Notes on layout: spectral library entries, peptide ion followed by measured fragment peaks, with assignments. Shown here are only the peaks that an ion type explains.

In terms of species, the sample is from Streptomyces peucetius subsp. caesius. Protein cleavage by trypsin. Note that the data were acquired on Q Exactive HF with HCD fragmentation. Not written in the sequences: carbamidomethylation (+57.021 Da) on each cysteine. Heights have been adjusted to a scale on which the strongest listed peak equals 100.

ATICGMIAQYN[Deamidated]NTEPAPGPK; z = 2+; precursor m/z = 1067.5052
- 398.240 (100) [y4];
- 566.330 (70) [y6];
- 1387.652 (46) [y13];
- 1025.493 (35) [y10];
- 349.100 (35) [internal CGM];
- 1188.555 (31) [y11];
- 910.463 (28) [y9];
- 616.258 (26) [b6-H2O];
- 1500.736 (16) [y14];
- 1299.585 (16) [y12-NH3];
- 1316.615 (14) [y12];
- 462.185 (14) [internal ICGM];
- 268.166 (13) [b3-H2O];
- 244.165 (12) [y2];
- 796.423 (11) [y8];
- 729.349 (9) [b7-H2O];
- 218.059 (8) [internal CG];
- 634.271 (8) [b6];
- 331.142 (8) [internal ICG];
- 380.230 (7) [y4-H2O]
Assignment confidence: 95%

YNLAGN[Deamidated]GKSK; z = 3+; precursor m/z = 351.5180
- 136.076 (100) [immonium Y];
- 86.097 (59) [immonium L/I];
- 129.102 (29) [y1-H2O];
- 84.081 (21) [immonium K-NH3];
- 591.311 (21) [y6];
- 662.346 (16) [y7];
- 419.261 (12) [y4];
- 157.134 (11) [internal LA-CO];
- 234.145 (9) [y2];
- 130.086 (8) [y1-NH3];
- 278.115 (8) [b2];
- 185.129 (6) [internal LA];
- 267.648 (6) [y5^2];
- 147.113 (6) [y1];
- 210.134 (5) [y4^2];
- 296.157 (5) [y6^2];
- 261.087 (4) [b2-NH3];
- 534.293 (4) [y5]
Assignment confidence: 99%